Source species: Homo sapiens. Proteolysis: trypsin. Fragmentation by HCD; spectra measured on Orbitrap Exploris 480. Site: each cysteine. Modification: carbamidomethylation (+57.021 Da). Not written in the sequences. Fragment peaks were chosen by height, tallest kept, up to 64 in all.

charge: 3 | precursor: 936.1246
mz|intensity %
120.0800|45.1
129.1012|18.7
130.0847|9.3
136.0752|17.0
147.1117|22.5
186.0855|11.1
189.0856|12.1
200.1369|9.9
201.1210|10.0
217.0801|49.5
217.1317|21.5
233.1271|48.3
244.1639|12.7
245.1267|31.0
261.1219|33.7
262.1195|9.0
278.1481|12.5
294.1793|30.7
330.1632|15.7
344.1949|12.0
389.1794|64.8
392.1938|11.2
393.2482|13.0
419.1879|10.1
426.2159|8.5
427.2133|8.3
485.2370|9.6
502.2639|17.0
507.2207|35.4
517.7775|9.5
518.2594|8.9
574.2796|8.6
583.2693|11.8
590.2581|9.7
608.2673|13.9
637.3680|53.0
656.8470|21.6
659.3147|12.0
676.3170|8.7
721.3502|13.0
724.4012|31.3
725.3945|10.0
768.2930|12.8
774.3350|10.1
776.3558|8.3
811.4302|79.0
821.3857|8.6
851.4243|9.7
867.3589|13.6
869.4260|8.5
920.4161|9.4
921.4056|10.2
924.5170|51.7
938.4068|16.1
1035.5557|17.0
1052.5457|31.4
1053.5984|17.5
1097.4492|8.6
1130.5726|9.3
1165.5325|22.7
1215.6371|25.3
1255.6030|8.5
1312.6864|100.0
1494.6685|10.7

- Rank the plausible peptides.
  1. TDLPFFDTCVANLPYQISSPFVFK, probability 99%

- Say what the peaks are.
    147.1117 y1 +K
  294.1793 y2 +F
  393.2482 y3 +V
  637.3680 y5 +PF
  724.4012 y6 +S
  811.4302 y7 +S
  924.5170 y8 +I
  1215.6371 y10 +YQ
  1312.6864 y11 +P
  656.8470 y11²⁺
  217.0801 b2 +TD
  330.1632 b3 +L
  427.2133 b4 +P
  574.2796 b5 +F
  721.3502 b6 +F
  1097.4492 b9 +DTC
  1494.6685 b13
  129.1012 y1-H2O
  130.0847 y1-NH3
  1035.5557 y9-NH3
  517.7775 y9-H2O²⁺
  189.0856 a2
  186.0855 int. AN
  201.1210 int. IS
  217.1317 int. PF-CO
  233.1271 int. PY-CO
  245.1267 int. PF
  261.1219 int. PY
  344.1949 int. PFV
  389.1794 int. PYQ
  392.1938 int. PFF
  419.1879 int. SSPF
  502.2639 int. LPYQ
  507.2207 int. PFFD
  608.2673 int. PFFDT
  768.2930 int. PFFDTC
  120.0800 imm F
  136.0752 imm Y

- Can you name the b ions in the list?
  b2, b3, b4, b5, b6, b9 and b13.

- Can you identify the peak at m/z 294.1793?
  The signal at m/z 294.1793 is annotated y2: the last 2 residues (FK), charge 1+.

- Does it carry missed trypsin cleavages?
  None were missed.